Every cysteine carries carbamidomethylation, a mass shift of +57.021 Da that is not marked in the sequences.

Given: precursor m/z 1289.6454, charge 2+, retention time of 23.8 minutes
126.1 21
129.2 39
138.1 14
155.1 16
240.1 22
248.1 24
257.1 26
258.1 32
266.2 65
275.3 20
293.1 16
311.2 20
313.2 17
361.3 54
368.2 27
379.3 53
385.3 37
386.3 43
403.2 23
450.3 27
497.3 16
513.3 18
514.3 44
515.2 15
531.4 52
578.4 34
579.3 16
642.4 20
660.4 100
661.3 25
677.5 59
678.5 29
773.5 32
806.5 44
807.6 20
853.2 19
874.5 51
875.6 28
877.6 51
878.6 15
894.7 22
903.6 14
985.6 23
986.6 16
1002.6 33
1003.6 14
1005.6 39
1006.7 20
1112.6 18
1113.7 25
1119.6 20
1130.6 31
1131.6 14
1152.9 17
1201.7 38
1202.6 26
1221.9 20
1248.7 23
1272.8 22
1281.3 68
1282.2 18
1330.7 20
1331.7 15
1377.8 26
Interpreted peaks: 275.3: y2 | 403.2: y3 | 531.4: y4 | 660.4: y5 | 773.5: y6 | 874.5: y7 | 1002.6: y8 | 1130.6: y9 | 1201.7: y10 | 1330.7: y11 | 266.2: b2 | 379.3: b3 | 450.3: b4 | 578.4: b5 | 677.5: b6 | 806.5: b7 | 877.6: b8 | 1005.6: b9 | 1119.6: b10 | 1248.7: b11 | 1377.8: b12 | 853.2: b15^2+ | 903.6: b16^2+ | 1152.9: b20^2+ | 129.2: y1-H2O | 257.1: y2-H2O | 385.3: y3-H2O | 386.3: y3-NH3 | 513.3: y4-H2O | 514.3: y4-NH3 | 642.4: y5-H2O | 985.6: y8-NH3 | 1112.6: y9-H2O | 1113.7: y9-NH3 | 248.1: b2-H2O | 361.3: b3-H2O | 515.2: y4-NH3 13C | 579.3: b5 13C | 661.3: y5 13C | 678.5: b6 13C | 807.6: b7 13C | 875.6: y7 13C | 878.6: b8 13C | 986.6: y8-NH3 13C | 1003.6: y8 13C | 1006.7: b9 13C | 1131.6: y9 13C | 1202.6: y10 13C | 1331.7: y11 13C
Sequences that fit:
- HKIAQVEAQNEEAQQTIEQQQK, probability 99%
Molecular formula: C107H176N34O40
Error: -0.8 ppm
Explained intensity: 81%
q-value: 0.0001
Taxon: Exaiptasia diaphana
Stretches of unproven order: H1-K2, Q21-K22

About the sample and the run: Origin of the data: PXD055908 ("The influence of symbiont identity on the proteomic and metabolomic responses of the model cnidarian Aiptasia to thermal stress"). Sample: Exaiptasia diaphana. Sample conditions: material: host tissue fraction (symbionts removed). Proteolytic enzyme: trypsin. Fragmentation: HCD; instrument: Orbitrap Fusion Lumos. Fragments were measured at unit resolution, so match them within 0.5 m/z.